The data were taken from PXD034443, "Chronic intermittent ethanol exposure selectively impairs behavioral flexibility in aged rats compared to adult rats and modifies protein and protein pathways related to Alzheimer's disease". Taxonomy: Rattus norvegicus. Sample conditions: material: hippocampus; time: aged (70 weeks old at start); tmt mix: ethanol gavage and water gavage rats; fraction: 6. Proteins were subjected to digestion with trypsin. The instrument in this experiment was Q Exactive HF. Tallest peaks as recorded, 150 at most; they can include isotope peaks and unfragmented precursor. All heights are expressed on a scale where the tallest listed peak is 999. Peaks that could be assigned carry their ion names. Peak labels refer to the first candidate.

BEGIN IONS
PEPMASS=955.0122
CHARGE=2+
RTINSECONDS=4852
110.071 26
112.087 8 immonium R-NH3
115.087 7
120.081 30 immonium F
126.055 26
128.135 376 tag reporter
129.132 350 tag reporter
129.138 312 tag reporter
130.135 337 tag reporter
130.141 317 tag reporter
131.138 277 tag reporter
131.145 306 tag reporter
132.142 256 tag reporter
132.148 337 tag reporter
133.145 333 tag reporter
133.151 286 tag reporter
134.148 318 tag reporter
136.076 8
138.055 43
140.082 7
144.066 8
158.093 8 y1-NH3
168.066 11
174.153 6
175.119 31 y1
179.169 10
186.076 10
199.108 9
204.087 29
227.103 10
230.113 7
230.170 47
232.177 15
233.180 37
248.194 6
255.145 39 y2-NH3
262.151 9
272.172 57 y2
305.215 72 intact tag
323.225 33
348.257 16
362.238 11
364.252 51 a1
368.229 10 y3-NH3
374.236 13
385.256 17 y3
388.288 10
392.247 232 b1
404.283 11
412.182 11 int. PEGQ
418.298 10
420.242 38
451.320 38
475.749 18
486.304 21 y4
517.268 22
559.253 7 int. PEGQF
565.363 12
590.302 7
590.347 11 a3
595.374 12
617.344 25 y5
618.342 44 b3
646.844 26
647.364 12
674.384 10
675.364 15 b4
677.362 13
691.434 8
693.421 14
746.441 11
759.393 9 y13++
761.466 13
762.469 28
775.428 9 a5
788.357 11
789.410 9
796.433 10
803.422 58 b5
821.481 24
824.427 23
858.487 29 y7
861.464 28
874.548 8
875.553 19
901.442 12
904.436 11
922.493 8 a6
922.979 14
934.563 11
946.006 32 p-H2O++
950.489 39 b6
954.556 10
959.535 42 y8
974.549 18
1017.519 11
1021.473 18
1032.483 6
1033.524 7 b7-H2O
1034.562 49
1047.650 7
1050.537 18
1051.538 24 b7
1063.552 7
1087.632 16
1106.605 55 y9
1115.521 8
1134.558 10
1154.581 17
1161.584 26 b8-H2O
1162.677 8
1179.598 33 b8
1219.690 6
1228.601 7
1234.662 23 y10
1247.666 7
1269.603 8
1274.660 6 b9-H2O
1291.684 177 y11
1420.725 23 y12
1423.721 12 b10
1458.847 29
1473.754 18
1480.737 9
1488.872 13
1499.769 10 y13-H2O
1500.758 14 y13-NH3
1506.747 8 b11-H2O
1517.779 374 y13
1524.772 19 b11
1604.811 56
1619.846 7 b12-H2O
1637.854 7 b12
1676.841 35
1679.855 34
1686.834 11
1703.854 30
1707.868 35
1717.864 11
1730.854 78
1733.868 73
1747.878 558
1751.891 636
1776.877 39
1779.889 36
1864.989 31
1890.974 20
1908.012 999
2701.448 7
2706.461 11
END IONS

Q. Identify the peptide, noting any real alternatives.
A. [+304.2071]-SPEGQFTQLMTLPR, 0.99

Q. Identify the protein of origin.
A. Phosphatidate cytidylyltransferase, mitochondrial (Tamm41, D3ZKT0), residues 240 to 253.

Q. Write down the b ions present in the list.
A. b1, b3, b4, b5, b6, b7, b8, b10, b11 and b12.